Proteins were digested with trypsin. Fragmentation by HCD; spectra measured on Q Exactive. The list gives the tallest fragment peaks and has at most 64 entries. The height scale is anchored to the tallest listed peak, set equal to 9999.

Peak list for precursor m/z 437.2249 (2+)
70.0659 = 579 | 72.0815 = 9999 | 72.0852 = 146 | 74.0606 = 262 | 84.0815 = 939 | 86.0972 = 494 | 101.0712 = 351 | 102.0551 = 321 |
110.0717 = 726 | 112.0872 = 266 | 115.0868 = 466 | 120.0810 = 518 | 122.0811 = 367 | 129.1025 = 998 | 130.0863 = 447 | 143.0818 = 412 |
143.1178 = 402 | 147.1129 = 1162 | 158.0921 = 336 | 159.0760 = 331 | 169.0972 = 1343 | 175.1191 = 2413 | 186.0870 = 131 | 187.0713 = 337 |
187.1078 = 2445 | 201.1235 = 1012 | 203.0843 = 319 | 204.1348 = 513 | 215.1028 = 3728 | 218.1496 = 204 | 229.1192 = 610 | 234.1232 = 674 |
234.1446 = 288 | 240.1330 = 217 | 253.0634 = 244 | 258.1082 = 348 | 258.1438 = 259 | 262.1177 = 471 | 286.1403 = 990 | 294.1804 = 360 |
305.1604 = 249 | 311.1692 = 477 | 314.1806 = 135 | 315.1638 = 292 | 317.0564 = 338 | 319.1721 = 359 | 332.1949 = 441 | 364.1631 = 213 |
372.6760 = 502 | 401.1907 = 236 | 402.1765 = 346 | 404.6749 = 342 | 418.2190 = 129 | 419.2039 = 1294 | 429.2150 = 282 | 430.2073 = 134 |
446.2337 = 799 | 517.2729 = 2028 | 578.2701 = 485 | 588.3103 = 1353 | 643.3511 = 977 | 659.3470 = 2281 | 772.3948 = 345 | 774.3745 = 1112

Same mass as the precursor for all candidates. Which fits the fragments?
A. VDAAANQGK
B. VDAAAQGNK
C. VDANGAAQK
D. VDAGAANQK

A: VDAAANQGK. The b and y ions that match come to 10 for A, 8 for B, 6 for C and 6 for D.

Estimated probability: 99%
Interpreted peaks:
72.08 immonium V
215.10 b2
187.11 a2
659.35 y7
517.27 y5
588.31 y6
147.11 y1
774.37 y8
129.10 y1-H2O
286.14 b3
84.08 immonium K-NH3
446.23 y4
204.13 y2
115.09 int. AA-CO
130.09 y1-NH3
332.19 y3
143.08 int. AA
101.07 immonium Q
258.11 int. DAA
187.07 int. DA
158.09 int. AN-CO
159.08 int. DA-CO
315.16 y3-NH3
258.14 a3
314.18 y3-H2O
186.09 int. AN